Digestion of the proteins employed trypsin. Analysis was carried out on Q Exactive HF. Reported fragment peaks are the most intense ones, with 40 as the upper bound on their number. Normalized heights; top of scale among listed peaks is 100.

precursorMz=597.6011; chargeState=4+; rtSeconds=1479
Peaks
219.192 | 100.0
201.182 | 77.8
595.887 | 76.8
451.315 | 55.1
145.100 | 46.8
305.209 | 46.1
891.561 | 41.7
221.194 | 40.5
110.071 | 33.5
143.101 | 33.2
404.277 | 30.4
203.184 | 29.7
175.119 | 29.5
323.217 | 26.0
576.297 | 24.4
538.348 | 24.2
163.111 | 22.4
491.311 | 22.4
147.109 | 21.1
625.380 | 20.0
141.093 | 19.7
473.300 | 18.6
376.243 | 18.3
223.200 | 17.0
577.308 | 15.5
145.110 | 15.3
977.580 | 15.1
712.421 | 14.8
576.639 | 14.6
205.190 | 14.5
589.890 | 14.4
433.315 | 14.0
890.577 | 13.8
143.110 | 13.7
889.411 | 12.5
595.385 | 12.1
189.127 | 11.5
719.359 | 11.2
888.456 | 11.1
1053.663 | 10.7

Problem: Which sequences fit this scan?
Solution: (+304.21)-VSPVAK(+304.21)PASETSSSK(+304.21), high, 99%

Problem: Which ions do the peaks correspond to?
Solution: 305.209 [intact tag] | 404.277 [b1] | 451.315 [y1] | 473.300 [b2-H2O] | 491.311 [b2] | 538.348 [y2] | 595.887 [b6(2+)] | 625.380 [y3]

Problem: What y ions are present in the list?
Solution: y1, y2 and y3.

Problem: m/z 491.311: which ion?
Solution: m/z 491.311 is due to b2, that is, the first 2 residues (VS), charge 1+.